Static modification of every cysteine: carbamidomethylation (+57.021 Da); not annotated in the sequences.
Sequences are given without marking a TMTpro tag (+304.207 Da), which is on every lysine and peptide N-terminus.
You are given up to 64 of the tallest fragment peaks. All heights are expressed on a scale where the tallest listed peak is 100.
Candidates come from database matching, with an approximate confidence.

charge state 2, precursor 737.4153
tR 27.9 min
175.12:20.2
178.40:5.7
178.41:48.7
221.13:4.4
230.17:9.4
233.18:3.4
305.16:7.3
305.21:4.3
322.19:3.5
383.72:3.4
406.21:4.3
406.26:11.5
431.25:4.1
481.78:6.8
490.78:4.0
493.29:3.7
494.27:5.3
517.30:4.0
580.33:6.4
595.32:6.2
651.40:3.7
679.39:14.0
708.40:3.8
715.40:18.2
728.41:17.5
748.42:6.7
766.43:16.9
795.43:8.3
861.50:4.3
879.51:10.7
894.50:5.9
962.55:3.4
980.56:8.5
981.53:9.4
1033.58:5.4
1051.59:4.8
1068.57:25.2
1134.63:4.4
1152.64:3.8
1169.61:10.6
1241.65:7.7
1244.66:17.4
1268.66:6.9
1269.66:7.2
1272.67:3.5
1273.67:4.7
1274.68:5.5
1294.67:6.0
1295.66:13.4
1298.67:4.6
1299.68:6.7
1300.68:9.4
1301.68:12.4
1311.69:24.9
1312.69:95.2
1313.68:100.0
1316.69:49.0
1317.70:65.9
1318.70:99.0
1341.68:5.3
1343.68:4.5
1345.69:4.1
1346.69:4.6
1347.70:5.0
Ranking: {"TSSVSLTATFR": "99%"}
Intensity explained: 25% | Bonds covered: 10 of 10 | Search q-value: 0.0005 | From protein: Zinc finger CCCH-type antiviral protein 1 (ZC3HAV1, Q7Z2W4) | Protein's organism: Homo sapiens | Neutral mass: 1472.816 Da | Order not fixed by the main ion series: none
Peak annotations:
* 175.12 = y1
* 322.19 = y2
* 494.27 = y4
* 595.32 = y5
* 708.40 = y6
* 795.43 = y7
* 894.50 = y8
* 981.53 = y9
* 1068.57 = y10
* 406.26 = b1
* 493.29 = b2
* 580.33 = b3
* 679.39 = b4
* 766.43 = b5
* 879.51 = b6
* 980.56 = b7
* 1051.59 = b8
* 1152.64 = b9
* 305.16 = y2-NH3
* 406.21 = y3-NH3
* 748.42 = b5-H2O
* 861.50 = b6-H2O
* 962.55 = b7-H2O
* 1033.58 = b8-H2O
* 1134.63 = b9-H2O
* 651.40 = a4
* 728.41 = precursor-H2O++
* 305.21 = whole tag

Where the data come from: Taxon: Homo sapiens. The enzyme used for digestion was trypsin. These are HCD spectra acquired on Orbitrap Fusion Lumos.